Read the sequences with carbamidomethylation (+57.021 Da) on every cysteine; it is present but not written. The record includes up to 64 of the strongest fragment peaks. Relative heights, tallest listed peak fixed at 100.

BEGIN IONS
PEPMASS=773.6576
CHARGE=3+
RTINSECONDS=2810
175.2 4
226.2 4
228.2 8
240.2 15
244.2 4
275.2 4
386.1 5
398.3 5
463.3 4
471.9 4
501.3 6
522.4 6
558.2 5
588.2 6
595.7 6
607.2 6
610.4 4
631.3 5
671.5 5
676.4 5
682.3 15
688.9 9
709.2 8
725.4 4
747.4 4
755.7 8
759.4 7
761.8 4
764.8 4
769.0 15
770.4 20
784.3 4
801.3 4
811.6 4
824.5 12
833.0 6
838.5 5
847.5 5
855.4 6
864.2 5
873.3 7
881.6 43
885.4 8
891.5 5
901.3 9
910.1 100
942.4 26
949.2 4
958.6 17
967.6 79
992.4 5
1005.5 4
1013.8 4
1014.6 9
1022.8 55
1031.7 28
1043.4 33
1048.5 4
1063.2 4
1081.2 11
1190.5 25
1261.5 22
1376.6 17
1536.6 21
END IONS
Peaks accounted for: 175.2 is y1; 240.2 is b3-H2O; 386.1 is b4; 463.3 is y3; 501.3 is b5; 522.4 is y8++; 558.2 is b6; 610.4 is y4; 631.3 is y10++; 682.3 is y17-H2O+++ or y17-NH3+++; 688.9 is y11++; 769.0 is y12++; 770.4 is y5; 833.0 is y13++; 855.4 is b16++; 881.6 is y14++; 885.4 is y6; 901.3 is y15-NH3++ or y15-H2O++; 910.1 is y15++; 942.4 is y7; 958.6 is y16-H2O++; 967.6 is y16++; 1031.7 is y17++; 1043.4 is y8; 1081.2 is y18++; 1190.5 is y9; 1261.5 is y10; 1376.6 is y11; 1536.6 is y12
Peptide call: GTVQDGPQCDAFTGDCFCKR, probability 0.99
Modified residues: only the fixed ones; Elemental formula: C94H143N29O34S3; Monoisotopic mass: 2317.9514 Da; Mass error: -0.2 ppm; Cleavages seen: 17 of 19; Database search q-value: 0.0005; Protein: Laminin subunit beta-2 (LAMB2, A0A6J0TR89); Position in protein: 459-478; Taxon: Pogona vitticeps; Measured neutral mass: 2317.951 Da; Order not fixed by the main ion series: G1-T2, C18-K19

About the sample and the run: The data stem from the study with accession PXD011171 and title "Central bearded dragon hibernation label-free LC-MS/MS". The sample comes from Pogona vitticeps. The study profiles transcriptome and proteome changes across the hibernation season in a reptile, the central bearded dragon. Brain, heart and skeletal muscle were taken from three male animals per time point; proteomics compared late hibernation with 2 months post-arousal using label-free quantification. Digestion: trypsin. Recorded on Orbitrap Fusion Lumos. Low-resolution MS/MS; allow 0.5 m/z on fragment masses.